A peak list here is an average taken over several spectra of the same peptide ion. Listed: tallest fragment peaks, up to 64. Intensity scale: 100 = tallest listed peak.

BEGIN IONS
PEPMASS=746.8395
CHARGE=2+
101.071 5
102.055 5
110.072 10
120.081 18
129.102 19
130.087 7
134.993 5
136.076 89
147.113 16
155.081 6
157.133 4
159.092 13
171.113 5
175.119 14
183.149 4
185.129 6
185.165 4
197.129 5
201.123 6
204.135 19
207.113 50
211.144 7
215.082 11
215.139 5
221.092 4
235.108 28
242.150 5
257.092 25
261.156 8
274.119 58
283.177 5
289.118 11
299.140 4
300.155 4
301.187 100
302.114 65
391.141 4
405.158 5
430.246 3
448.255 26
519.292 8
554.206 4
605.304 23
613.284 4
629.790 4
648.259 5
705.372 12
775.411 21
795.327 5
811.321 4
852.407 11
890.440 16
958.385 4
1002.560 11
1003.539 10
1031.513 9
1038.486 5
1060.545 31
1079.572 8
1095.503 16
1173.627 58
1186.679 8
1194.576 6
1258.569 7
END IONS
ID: AYYGWM[Oxidation]WAFPGK
Confidence in the match: 0.99
Mods: oxidation on M6 | Molecular formula: C75H93N15O16S | Calculated monoisotopic mass: 1491.6645 Da | Share of listed intensity explained: 51% | Bonds covered: 10 of 11 | Protein match: 1,4-alpha-glucan branching enzyme GlgB (glgB, P07762) | Residues: 552-563 | Species: Escherichia coli
Peak assignments: 147.113 [y1], 204.135 [y2], 301.187 [y3], 448.255 [y4], 519.292 [y5], 705.372 [y6], 852.407 [y7], 1038.486 [y8], 1095.503 [y9], 1258.569 [y10], 629.790 [y10^2], 235.108 [b2], 129.102 [y1-H2O], 130.087 [y1-NH3], 283.177 [y3-H2O], 430.246 [y4-H2O], 1031.513 [y9-CH4SO], 1194.576 [y10-CH4SO], 207.113 [a2], 155.081 [int PG], 221.092 [int YG], 391.141 [int GWM[Oxidation]], 405.158 [int M[Oxidation]WA], 554.206 [int YGWM[Oxidation]], 120.081 [immonium F], 136.076 [immonium Y], 159.092 [immonium W]

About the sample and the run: In terms of species, the sample is from Escherichia coli. Fragmentation was carried out by HCD.